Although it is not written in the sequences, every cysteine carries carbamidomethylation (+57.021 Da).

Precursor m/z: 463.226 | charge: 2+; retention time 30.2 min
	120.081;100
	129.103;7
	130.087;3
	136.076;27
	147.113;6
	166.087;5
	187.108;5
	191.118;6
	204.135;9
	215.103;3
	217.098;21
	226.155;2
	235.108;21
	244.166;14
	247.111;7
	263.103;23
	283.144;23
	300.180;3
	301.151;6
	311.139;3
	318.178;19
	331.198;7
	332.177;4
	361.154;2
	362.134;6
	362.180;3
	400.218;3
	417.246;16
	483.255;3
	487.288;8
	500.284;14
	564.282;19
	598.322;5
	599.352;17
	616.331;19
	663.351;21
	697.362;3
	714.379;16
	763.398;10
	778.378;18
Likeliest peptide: FDVM[Oxidation]VNGK (0.99)
Mods: oxidation on M4
Molecular formula: C40H64N10O13S
Monoisotopic mass: 924.4375 Da
Bonds covered: 7 of 7
From protein: P2X purinoceptor 5 (P2RX5, Q93086)
Precursor neutral mass: 924.437 Da
Residues the ladder does not order: none
Assignments:
	120.081;100 = Imm-F
	129.103;7 = y1-H2O+
	130.087;3 = y1-NH3+
	136.076;27 = unknown
	147.113;6 = y1+
	166.087;5 = unknown
	187.108;5 = y2-NH3+
	191.118;6 = unknown
	204.135;9 = y2+
	215.103;3 = DV internal
	217.098;21 = unknown
	226.155;2 = unknown
	235.108;21 = a2+
	244.166;14 = unknown
	247.111;7 = VM[Oxidation] internal
	263.103;23 = b2+
	283.144;23 = unknown
	300.180;3 = y6-CH4SO++
	301.151;6 = y3-NH3+
	311.139;3 = unknown
	318.178;19 = y3+
	331.198;7 = unknown
	332.177;4 = y6++
	361.154;2 = M[Oxidation]VN internal
	362.134;6 = unknown
	362.180;3 = unknown
	400.218;3 = y4-NH3+
	417.246;16 = y4+
	483.255;3 = unknown
	487.288;8 = unknown
	500.284;14 = y5-CH4SO+
	564.282;19 = y5+
	598.322;5 = unknown
	599.352;17 = y6-CH4SO+
	616.331;19 = unknown
	663.351;21 = y6+
	697.362;3 = unknown
	714.379;16 = y7-CH4SO+
	763.398;10 = unknown
	778.378;18 = y7+

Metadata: The sample comes from Homo sapiens. The protease used was trypsin. Dissociation method: HCD.